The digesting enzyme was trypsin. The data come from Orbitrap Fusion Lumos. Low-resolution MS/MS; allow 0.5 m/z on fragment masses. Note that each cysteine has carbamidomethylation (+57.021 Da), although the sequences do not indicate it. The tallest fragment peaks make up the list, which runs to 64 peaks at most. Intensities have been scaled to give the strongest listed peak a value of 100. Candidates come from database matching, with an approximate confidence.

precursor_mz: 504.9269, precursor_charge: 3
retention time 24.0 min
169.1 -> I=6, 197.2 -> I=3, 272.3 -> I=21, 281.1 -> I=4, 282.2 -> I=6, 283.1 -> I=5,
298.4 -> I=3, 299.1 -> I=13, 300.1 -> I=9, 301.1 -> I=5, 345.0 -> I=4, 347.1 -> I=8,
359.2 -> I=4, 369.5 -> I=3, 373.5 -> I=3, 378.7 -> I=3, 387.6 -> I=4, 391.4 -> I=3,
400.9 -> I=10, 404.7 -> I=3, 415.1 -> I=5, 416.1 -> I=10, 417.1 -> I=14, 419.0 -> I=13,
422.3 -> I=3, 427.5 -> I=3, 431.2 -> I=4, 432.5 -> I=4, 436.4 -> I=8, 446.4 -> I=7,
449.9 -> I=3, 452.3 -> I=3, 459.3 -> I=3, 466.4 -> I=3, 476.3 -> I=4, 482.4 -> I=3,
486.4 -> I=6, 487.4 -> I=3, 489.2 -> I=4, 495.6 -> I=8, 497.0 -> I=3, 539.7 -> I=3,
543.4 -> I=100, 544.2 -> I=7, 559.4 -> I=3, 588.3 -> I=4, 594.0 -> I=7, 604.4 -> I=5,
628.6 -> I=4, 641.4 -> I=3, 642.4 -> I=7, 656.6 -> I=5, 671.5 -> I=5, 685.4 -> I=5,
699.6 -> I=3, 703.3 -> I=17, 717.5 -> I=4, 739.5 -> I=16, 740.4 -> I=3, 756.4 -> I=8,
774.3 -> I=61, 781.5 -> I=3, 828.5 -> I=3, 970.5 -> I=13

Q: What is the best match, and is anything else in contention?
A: SKGADEDAPVPVTAR
Confidence: firm, 99%

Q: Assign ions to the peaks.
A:
543.4 → y5
774.3 → b8
272.3 → y5++
703.3 → b7
739.5 → y7
970.5 → b10
347.1 → y3
436.4 → b9++
446.4 → y4
642.4 → y6
544.2 → y5 13C
588.3 → b6
459.3 → b5
740.4 → y7 13C

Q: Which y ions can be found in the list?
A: y3, y4, y5, y6 and y7.

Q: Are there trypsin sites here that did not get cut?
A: After K2; 1 in total.